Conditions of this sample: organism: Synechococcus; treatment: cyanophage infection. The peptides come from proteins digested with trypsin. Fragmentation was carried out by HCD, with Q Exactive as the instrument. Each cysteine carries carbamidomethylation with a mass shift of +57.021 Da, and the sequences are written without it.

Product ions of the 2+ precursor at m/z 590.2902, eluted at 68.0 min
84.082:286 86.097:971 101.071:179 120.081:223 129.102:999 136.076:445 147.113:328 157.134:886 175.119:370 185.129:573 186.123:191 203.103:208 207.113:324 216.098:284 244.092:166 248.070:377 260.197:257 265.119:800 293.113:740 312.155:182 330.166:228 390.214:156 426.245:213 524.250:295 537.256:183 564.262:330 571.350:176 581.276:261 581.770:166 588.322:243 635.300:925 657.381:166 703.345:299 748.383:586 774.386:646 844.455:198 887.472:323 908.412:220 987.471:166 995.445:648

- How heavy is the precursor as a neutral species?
  By the relation M = (m/z − 1.00728) × 2, M is 1178.566 Da.

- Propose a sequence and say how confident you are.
  ALSCIASENSK
Estimated confidence: 99%

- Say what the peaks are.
  * 84.082 = imm(K-NH3)
* 86.097 = imm(L/I)
* 129.102 = y1-H2O+
* 147.113 = y1+
* 157.134 = a2+
* 185.129 = b2+
* 216.098 = internal EN-CO
* 244.092 = internal EN
* 248.070 = internal SC
* 564.262 = y5+
* 581.770 = p-NH3++
* 635.300 = y6+
* 703.345 = b7+
* 748.383 = y7+
* 908.412 = y8+
* 995.445 = y9+

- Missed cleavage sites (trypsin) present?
  No missed sites.